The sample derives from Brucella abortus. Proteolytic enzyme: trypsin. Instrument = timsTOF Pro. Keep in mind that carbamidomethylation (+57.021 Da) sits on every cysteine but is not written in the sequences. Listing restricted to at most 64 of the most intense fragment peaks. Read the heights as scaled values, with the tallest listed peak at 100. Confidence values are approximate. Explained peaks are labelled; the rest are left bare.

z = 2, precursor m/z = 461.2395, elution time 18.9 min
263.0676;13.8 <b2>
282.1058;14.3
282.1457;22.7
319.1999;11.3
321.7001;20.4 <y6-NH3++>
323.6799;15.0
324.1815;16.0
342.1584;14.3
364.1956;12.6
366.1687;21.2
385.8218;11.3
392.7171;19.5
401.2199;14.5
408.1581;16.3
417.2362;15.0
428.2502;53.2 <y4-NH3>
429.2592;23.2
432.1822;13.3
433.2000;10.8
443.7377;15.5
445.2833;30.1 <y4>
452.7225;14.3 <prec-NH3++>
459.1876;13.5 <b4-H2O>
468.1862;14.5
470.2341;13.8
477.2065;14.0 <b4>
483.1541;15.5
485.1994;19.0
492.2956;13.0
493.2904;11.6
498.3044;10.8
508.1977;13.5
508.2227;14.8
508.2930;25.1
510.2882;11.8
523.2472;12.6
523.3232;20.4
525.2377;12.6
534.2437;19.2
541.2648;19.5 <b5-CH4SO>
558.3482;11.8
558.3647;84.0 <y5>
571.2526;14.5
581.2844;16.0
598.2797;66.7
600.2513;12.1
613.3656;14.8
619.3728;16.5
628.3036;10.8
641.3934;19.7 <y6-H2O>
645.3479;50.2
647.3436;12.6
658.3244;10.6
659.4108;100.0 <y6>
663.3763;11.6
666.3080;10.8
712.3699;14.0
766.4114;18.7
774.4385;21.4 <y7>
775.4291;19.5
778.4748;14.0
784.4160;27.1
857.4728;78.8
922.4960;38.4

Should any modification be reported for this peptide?
Yes - oxidation on M1.

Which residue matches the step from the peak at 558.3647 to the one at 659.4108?
The residue mass of threonine (T) is 101.0477, which matches the gap of 101.0461.

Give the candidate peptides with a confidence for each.
M(+15.99)DTLQGLK (prob. 0.99)

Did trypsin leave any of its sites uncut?
Zero.

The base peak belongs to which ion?
The peak at m/z 659.4108 belongs to y6, i.e. the last 6 residues (TLQGLK), charge 1+.